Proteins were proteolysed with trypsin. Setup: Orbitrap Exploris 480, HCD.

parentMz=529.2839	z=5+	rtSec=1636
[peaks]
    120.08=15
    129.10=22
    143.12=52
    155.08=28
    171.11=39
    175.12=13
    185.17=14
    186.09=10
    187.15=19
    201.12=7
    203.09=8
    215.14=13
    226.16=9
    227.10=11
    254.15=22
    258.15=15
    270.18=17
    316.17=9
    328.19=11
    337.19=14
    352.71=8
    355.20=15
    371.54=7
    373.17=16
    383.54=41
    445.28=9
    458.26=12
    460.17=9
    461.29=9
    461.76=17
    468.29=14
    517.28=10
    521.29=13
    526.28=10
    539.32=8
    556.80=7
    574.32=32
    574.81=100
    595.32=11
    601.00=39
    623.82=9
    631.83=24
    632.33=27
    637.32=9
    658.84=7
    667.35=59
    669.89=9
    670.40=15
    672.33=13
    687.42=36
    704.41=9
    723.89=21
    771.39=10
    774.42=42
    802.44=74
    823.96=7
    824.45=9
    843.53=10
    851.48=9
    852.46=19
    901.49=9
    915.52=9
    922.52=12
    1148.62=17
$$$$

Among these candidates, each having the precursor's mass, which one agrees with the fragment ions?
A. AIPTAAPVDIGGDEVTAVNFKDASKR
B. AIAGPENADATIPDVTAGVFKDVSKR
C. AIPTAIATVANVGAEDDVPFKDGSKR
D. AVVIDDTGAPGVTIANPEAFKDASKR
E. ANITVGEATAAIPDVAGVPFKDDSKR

Candidate D. Matched b and y ions per candidate: 5 for A, 1 for B, 5 for C, 20 for D and 5 for E.

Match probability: 99%
Interpreted peaks: 175.12: y1, 461.29: y4, 704.41: y6, 352.71: y6(2+), 851.48: y7, 922.52: y8, 461.76: y8(2+), 526.28: y9(2+), 1148.62: y10, 574.81: y10(2+), 383.54: y10(3+), 631.83: y11(2+), 667.35: y12(2+), 723.89: y13(2+), 774.42: y14(2+), 852.46: y16(2+), 601.00: y17(3+), 171.11: b2, 270.18: b3, 771.39: b8, 517.28: y9-H2O(2+), 658.84: y12-NH3(2+), 143.12: a2, 155.08: internal-PG, 186.09: internal-AN, 187.15: internal-TI-CO, 201.12: internal-VT, 215.14: internal-TI, 227.10: internal-PE, 254.15: internal-PGV, 258.15: internal-GVT, 328.19: internal-VID, 355.20: internal-PGVT, 539.32: internal-PGVTIA, 120.08: immonium F, 632.33: y11(2+) M+1